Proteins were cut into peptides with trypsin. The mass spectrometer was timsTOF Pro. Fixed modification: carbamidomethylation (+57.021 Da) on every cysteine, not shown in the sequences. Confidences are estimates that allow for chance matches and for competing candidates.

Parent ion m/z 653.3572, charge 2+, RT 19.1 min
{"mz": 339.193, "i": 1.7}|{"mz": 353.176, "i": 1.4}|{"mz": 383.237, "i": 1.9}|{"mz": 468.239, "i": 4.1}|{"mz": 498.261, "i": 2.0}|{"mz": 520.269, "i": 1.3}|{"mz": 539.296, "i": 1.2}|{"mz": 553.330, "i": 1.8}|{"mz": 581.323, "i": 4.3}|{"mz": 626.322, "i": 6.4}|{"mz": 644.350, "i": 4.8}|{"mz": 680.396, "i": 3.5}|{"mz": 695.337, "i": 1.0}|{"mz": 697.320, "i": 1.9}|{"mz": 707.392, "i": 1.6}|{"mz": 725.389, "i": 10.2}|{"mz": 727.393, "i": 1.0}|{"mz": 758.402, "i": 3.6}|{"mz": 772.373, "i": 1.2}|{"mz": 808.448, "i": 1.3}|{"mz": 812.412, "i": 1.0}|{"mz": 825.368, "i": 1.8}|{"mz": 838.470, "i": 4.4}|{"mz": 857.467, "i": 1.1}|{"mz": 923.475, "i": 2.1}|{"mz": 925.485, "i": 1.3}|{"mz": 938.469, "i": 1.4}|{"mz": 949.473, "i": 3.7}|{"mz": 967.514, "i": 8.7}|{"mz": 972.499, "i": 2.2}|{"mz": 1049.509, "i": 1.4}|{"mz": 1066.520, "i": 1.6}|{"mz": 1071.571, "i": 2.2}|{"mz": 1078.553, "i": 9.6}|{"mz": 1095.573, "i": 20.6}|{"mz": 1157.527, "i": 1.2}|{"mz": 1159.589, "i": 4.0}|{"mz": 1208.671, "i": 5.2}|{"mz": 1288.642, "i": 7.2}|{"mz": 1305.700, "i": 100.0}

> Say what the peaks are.
y3 +VHK 383.24, y4 +D 498.26, y5 +Q 626.32, y6 +V 725.39, y7 +L 838.47, y8 +E 967.51, y9 +Q 1095.57, y10 +I 1208.67, b4 468.24, b5 +L 581.32, b6 +V 680.40, b7 +Q 808.45, b8 +D 923.48, b10 +VH 1159.59, y9-NH3 1078.55, a5 553.33, precursor-H2O²⁺ 644.35, precursor 1305.70

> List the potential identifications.
PIQELVQDVHK, 0.99

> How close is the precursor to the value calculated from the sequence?
The error is -6.9 ppm relative to the theoretical m/z of 653.3617.

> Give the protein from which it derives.
amidase (PDIGIT_LOCUS7757, A0A9W4UGP9), residues 46 to 56.

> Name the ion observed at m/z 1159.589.
m/z 1159.589 is labelled b10, which refers to the first 10 residues (PIQELVQDVH), charge 1+.

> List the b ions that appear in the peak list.
b4, b5, b6, b7, b8 and b10.